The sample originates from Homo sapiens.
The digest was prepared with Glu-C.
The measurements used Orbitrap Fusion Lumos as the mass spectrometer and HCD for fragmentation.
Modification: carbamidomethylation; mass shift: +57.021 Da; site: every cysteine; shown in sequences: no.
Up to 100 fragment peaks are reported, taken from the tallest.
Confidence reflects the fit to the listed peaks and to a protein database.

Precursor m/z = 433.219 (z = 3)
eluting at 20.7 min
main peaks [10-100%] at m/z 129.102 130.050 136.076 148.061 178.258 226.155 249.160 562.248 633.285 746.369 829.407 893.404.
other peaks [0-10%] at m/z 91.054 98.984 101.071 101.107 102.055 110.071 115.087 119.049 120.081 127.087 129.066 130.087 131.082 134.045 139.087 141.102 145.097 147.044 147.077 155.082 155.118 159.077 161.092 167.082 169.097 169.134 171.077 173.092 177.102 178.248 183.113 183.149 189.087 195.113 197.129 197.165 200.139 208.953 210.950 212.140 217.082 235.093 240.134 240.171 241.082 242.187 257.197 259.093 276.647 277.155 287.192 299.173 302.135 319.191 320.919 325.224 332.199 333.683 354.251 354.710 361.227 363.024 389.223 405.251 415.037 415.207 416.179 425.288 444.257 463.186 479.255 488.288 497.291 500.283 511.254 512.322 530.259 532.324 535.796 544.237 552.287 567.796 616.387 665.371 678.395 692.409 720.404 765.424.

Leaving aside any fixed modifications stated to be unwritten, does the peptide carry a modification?
Yep: oxidation on M4.

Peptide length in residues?
Peptide length = 10 residues.

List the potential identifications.
YLKM[Oxidation]LAEREE
Confidence: 99%
Other possibilities: -

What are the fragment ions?
101.107 -> Imm-K, 102.055 -> Imm-E, 130.050 -> y1-H2O, 136.076 -> Imm-Y, 148.061 -> y1, 249.160 -> a2, 259.093 -> y2-H2O, 276.647 -> b4²⁺, 277.155 -> b2, 389.223 -> internal LKM[Oxidation], 405.251 -> b3, 416.179 -> y3-NH3, 479.255 -> y8-CH4SO²⁺, 488.288 -> b4-CH4SO, 511.254 -> y8²⁺, 535.796 -> y9-CH4SO²⁺, 544.237 -> y4-H2O, 552.287 -> b4, 562.248 -> y4, 567.796 -> y9²⁺, 633.285 -> y5, 665.371 -> b5, 746.369 -> y6, 829.407 -> y7-CH4SO, 893.404 -> y7